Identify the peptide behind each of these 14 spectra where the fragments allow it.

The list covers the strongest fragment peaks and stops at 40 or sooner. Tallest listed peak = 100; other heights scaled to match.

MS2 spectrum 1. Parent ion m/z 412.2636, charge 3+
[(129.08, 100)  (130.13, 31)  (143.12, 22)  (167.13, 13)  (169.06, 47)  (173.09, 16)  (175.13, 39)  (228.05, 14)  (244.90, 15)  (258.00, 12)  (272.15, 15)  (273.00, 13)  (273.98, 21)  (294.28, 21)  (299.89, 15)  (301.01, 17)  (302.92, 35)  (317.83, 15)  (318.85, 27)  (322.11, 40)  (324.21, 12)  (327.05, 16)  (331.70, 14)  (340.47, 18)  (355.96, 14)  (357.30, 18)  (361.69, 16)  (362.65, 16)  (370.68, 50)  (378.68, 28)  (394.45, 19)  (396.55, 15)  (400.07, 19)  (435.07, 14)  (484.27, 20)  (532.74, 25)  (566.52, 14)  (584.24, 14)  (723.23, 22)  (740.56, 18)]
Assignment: VAPVKPSRPKR
Match confidence: 0.99
Precursor mass error: +1.6 ppm; Bond coverage: 9 of 10; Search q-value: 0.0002
What each peak is: 143.12 a2, 175.13 y1, 302.92 y2, 322.11 y5++, 340.47 b7++, 370.68 y6++, 400.07 y3, 435.07 y7++, 484.27 y8++, 532.74 y9++, 740.56 y6

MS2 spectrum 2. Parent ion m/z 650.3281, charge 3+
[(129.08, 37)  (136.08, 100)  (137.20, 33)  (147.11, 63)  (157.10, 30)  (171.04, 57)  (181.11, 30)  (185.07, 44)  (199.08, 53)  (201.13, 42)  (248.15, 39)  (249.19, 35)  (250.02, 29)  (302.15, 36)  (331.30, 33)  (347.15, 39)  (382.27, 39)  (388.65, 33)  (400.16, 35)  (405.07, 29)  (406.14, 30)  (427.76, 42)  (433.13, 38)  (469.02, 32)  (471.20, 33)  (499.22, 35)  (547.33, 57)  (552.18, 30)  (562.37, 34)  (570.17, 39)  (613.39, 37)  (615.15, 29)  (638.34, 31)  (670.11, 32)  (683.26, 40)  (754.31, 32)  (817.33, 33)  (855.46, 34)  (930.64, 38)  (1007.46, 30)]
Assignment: LPGSGEAAATPTMSMTVVTK
Match confidence: 0.90
Precursor mass error: -1.1 ppm; Bond coverage: 8 of 19; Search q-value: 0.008
What each peak is: 129.08 y1-H2O, 147.11 y1, 248.15 y2, 347.15 y3, 499.22 y9++, 547.33 y5, 683.26 b8, 754.31 b9, 855.46 b10

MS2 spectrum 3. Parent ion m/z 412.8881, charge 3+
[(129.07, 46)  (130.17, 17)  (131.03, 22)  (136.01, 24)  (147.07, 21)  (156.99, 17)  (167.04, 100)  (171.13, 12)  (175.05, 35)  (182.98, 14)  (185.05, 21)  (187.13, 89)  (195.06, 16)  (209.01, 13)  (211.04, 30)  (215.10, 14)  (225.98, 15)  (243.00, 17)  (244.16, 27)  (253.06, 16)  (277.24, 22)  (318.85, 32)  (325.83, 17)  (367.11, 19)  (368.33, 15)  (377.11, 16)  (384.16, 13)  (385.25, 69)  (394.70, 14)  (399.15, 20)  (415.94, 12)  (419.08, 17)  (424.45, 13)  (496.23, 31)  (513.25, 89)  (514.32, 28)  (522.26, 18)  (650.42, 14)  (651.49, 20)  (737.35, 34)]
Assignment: QMLMQTLMLK
Match confidence: 0.55
What each peak is: 129.07 y1-H2O, 147.07 y1, 367.11 b6++ or y6++

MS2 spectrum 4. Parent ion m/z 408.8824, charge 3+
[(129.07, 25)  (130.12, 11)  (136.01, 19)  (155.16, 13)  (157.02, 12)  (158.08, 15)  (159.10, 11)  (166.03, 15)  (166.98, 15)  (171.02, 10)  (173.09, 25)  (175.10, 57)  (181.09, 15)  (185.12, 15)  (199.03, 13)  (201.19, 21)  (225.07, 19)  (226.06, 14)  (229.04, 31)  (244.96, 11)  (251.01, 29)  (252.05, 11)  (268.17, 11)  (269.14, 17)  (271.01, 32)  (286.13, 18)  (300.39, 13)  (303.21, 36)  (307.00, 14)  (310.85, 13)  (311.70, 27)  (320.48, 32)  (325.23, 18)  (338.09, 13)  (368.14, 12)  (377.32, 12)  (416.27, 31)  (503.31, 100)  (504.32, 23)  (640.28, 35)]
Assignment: NEDLLHSIQR
Match confidence: 0.99
Precursor mass error: -0.4 ppm; Bond coverage: 6 of 9; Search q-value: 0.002; From protein: Janus kinase and microtubule-interacting protein 1 (Jakmip1, Q3SWS9)
What each peak is: 158.08 y1-NH3, 175.10 y1, 286.13 y2-NH3, 303.21 y2, 320.48 y5++, 377.32 y6++, 416.27 y3, 503.31 y4, 504.32 y4 M+1, 640.28 y5

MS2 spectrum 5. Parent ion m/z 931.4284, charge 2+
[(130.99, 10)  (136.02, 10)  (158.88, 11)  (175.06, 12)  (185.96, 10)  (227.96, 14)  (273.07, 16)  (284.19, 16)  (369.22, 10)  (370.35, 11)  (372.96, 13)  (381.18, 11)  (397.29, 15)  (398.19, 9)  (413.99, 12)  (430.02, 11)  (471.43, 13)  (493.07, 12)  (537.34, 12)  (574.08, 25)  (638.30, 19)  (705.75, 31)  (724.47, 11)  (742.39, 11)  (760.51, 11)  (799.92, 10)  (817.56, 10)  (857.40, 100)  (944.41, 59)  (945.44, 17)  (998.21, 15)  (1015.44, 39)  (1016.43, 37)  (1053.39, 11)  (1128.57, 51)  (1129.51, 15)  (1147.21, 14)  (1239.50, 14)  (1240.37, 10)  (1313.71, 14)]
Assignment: ASSSTDGQLASPGENGEVR
Match confidence: 0.99
Precursor mass error: -1.5 ppm; Bond coverage: 7 of 18; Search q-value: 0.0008; From protein: Protein kinase C epsilon type (Prkce, P09216)
What each peak is: 130.99 a2, 175.06 y1, 227.96 b3-H2O, 705.75 y14-H2O++, 742.39 y7-H2O, 760.51 y7, 799.92 y16-H2O++, 857.40 y8, 944.41 y9, 945.44 y9 M+1, 1015.44 y10, 1128.57 y11, 1129.51 y11 M+1, 1239.50 y12-NH3, 1240.37 y12-NH3 M+1, 1313.71 y13

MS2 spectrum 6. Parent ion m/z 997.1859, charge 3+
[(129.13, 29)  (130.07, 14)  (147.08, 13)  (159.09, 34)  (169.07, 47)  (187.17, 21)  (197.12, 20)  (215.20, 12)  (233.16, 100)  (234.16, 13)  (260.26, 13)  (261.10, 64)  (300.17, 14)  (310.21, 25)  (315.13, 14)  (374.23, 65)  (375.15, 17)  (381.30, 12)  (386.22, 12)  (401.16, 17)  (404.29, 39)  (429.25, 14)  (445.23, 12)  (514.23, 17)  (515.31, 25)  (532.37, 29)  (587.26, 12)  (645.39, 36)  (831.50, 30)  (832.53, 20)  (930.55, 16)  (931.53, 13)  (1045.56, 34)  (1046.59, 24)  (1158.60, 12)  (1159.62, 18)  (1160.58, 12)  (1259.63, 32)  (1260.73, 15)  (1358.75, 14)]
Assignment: M[Oxidation]LLADQGQSWKEEVVTIDVWLQGSLK
Match confidence: 0.99
Precursor mass error: +3.1 ppm; Bond coverage: 14 of 25; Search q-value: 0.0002
What each peak is: 129.13 y1-H2O, 147.08 y1, 159.09 imm(W), 233.16 a2, 260.26 y2, 261.10 b2, 374.23 b3, 375.15 b3 M+1, 386.22 y4-H2O, 404.29 y4, 445.23 b4, 515.31 y5-NH3, 532.37 y5, 645.39 y6, 831.50 y7, 832.53 y7 M+1, 930.55 y8, 1045.56 y9, 1046.59 y9 M+1, 1158.60 y10, 1259.63 y11, 1260.73 y11 M+1, 1358.75 y12

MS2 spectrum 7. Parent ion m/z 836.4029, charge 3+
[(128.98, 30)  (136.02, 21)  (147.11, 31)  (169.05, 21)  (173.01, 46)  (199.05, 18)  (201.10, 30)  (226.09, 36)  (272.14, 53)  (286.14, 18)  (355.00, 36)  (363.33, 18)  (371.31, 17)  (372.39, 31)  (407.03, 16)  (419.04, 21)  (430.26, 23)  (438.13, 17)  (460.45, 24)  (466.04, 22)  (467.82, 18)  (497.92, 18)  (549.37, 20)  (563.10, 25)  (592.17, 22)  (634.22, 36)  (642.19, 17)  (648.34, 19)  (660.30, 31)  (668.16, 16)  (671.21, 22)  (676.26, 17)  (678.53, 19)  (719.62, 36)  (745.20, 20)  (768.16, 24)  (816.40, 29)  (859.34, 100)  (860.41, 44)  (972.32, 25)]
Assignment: SLAVC[Carbamidomethyl]EESPPPPAAEIPQETQEK
Match confidence: 0.99
Precursor mass error: -1.1 ppm; Bond coverage: 11 of 22; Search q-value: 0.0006; From protein: R3H domain containing 1 (R3hdm1, F1LNT3)
What each peak is: 147.11 y1, 173.01 a2, 201.10 b2, 272.14 b3, 371.31 b4, 430.26 y7++, 634.22 y5, 642.19 b6-H2O, 660.30 b6, 668.16 b13++, 671.21 y12++, 719.62 y13++, 768.16 y14++ or b15++, 816.40 y15++, 859.34 y7, 860.41 y7 M+1

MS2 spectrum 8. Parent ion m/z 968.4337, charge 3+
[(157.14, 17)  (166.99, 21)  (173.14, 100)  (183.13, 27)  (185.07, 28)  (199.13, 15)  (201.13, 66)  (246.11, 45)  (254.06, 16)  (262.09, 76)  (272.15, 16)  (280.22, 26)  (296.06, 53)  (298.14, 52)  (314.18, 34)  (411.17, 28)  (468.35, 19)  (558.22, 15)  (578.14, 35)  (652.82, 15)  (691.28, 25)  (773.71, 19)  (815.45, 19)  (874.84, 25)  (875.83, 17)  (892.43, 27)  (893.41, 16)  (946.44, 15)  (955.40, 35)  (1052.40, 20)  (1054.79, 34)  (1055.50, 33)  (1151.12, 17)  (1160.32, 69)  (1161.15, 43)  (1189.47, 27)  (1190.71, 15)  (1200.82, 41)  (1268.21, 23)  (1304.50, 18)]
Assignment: SLAPSEPLSIC[Carbamidomethyl]SDELDHC[Carbamidomethyl]SNISNDSR
Match confidence: 0.99
Precursor mass error: +2.9 ppm; Bond coverage: 14 of 25; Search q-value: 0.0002; From protein: Sorbin and SH3 domain containing 1 (Sorbs1, A0ABK0LDC1)
What each peak is: 157.14 y1-H2O, 173.14 a2, 183.13 b2-H2O, 185.07 b4++, 201.13 b2, 246.11 y4++, 254.06 b3-H2O, 262.09 y2, 272.15 b3, 578.14 y5, 652.82 y11++, 691.28 y6, 773.71 y13++ or y20+++, 874.84 y15++, 892.43 y8, 893.41 y8 M+1, 1052.40 y9, 1054.79 y18++, 1151.12 y20-H2O++, 1160.32 y20++, 1189.47 y10, 1268.21 y22++, 1304.50 y11

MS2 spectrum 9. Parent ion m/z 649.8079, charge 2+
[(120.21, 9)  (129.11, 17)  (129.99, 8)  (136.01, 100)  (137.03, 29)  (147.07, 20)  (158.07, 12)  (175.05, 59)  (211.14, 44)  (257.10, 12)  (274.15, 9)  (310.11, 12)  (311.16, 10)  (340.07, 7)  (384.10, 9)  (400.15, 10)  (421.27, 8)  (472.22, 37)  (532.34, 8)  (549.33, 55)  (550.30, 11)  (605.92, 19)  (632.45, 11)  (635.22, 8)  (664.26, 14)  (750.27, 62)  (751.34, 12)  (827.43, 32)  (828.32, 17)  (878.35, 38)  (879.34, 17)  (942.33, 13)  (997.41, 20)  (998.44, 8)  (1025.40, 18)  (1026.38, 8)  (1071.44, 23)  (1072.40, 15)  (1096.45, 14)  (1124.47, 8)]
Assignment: AREDYDQFVR
Match confidence: 0.99
Precursor mass error: -3.0 ppm; Bond coverage: 8 of 9; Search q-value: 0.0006; From protein: Prickle planar cell polarity protein 2 (Prickle2, A0ABK0LLG8)
What each peak is: 120.21 imm(F), 136.01 imm(Y), 158.07 y1-NH3, 175.05 y1, 211.14 b2-NH3, 257.10 y2-NH3, 274.15 y2, 340.07 b3-NH3, 421.27 y3, 472.22 b4, 532.34 y4-NH3, 549.33 y4, 550.30 y4 M+1, 635.22 b5, 664.26 y5, 750.27 b6, 751.34 b6 M+1, 827.43 y6, 828.32 y6 M+1, 878.35 b7, 879.34 b7 M+1, 942.33 y7, 997.41 a8, 1025.40 b8, 1026.38 b8 M+1, 1071.44 y8, 1072.40 y8 M+1, 1096.45 a9, 1124.47 b9

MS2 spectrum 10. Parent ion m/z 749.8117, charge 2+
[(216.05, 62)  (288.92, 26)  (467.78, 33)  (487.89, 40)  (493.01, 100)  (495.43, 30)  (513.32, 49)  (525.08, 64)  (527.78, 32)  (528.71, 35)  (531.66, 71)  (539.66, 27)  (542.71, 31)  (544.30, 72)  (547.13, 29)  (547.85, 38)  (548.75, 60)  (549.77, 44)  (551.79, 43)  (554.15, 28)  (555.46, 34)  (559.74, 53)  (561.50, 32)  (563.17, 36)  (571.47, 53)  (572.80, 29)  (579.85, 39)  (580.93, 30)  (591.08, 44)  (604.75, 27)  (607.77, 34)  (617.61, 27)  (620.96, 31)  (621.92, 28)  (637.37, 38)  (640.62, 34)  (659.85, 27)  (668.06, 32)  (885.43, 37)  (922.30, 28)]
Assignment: SQEPATSGC[Carbamidomethyl]SM[Oxidation]EAK
Match confidence: 0.90
Precursor mass error: +0.9 ppm; Bond coverage: 3 of 13; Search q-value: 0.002
What each peak is: 216.05 b2, 495.43 b5-H2O, 513.32 b5, 885.43 y8

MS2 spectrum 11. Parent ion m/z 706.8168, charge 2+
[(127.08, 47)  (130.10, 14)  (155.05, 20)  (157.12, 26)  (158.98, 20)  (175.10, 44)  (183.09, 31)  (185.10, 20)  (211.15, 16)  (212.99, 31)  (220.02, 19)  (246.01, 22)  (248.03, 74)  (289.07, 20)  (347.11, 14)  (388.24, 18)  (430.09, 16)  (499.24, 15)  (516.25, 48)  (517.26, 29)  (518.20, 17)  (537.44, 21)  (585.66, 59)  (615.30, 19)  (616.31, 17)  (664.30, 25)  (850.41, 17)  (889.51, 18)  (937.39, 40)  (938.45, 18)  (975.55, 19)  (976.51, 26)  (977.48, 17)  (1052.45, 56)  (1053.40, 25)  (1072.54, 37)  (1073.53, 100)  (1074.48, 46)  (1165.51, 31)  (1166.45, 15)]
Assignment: SC[Carbamidomethyl]IDSWFEVNR
Match confidence: 0.99
Precursor mass error: -0.0 ppm; Bond coverage: 9 of 10; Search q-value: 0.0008; From protein: E3 ubiquitin-protein ligase ZNRF1 (Znrf1, A0A8I5ZUZ1)
What each peak is: 157.12 y1-H2O, 158.98 imm(W), 175.10 y1, 220.02 a2, 248.03 b2, 289.07 y2, 388.24 y3, 499.24 y4-H2O, 517.26 y4, 664.30 y5, 850.41 y6, 937.39 y7, 938.45 y7 M+1, 1052.45 y8, 1053.40 y8 M+1, 1165.51 y9, 1166.45 y9 M+1

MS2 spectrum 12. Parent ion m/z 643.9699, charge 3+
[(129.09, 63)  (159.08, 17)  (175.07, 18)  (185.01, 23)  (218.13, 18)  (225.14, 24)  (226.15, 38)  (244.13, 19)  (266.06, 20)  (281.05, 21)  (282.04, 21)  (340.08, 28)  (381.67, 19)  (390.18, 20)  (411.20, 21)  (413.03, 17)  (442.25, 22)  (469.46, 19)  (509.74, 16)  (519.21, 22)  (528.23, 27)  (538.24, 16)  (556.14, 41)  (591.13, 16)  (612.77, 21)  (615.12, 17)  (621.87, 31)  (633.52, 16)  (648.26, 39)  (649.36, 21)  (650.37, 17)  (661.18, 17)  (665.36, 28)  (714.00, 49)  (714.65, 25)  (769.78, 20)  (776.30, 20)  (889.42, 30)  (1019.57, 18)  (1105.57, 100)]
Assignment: ENMEPSHSEIKEESKR
Match confidence: 0.99
Precursor mass error: -1.0 ppm; Bond coverage: 12 of 15; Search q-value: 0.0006
What each peak is: 175.07 y1, 244.13 b2, 340.08 y8+++, 390.18 y3, 413.03 b7++, 509.74 y8++, 519.21 y4, 612.77 y10-H2O++, 621.87 y10++, 648.26 y5, 649.36 y5 M+1, 665.36 y11++, 714.00 y12++, 769.78 y13-NH3++ or y13-H2O++, 776.30 y6, 889.42 y7, 1105.57 y9

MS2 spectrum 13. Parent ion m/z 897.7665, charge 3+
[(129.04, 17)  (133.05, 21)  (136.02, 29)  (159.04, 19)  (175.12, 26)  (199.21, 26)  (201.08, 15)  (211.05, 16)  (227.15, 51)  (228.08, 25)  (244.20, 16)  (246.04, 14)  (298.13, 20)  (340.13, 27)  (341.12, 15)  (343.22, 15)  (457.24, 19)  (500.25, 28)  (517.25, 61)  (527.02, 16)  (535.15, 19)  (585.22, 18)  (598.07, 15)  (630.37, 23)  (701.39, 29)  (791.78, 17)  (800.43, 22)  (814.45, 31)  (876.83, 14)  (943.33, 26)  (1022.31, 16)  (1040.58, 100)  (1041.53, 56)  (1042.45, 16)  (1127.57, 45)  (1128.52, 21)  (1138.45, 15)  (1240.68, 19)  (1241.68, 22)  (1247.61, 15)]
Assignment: LPSATDMQSSC[Carbamidomethyl]C[Carbamidomethyl]ILSPELALPTGSR
Match confidence: 0.99
Precursor mass error: +2.3 ppm; Bond coverage: 11 of 24; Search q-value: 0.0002
What each peak is: 175.12 y1, 211.05 b2, 244.20 y2-H2O, 298.13 b3, 500.25 y5-NH3, 517.25 y5, 585.22 b6, 630.37 y6, 701.39 y7, 814.45 y8, 1040.58 y10, 1041.53 y10 M+1, 1127.57 y11, 1128.52 y11 M+1, 1240.68 y12

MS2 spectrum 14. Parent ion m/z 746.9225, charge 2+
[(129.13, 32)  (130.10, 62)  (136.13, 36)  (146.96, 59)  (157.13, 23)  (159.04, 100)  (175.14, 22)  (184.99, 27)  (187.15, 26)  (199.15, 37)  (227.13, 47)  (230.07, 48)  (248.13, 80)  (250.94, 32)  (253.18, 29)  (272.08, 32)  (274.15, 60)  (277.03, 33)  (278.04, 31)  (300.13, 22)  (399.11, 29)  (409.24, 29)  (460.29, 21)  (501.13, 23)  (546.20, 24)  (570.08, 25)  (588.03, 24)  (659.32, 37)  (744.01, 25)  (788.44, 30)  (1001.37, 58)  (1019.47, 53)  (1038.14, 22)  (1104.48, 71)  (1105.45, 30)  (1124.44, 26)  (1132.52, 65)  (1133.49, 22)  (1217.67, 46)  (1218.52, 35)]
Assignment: LREFLEGSSLITK
Match confidence: 0.99
Precursor mass error: +0.5 ppm; Bond coverage: 8 of 12; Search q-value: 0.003; From protein: SLIT-ROBO Rho GTPase-activating protein 1 (Srgap1, F1M287)
What each peak is: 129.13 y1-H2O, 146.96 y1, 230.07 y2-H2O, 248.13 y2, 253.18 b2-NH3, 399.11 b3, 546.20 b4, 659.32 b5, 788.44 b6, 1019.47 b9, 1132.52 b10, 1133.49 b10 M+1

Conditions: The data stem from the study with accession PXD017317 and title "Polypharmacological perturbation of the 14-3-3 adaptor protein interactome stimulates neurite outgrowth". The sample comes from Rattus norvegicus. Protease used: trypsin. The instrument was Orbitrap Fusion. MS2 resolution: low (0.5 m/z tolerance).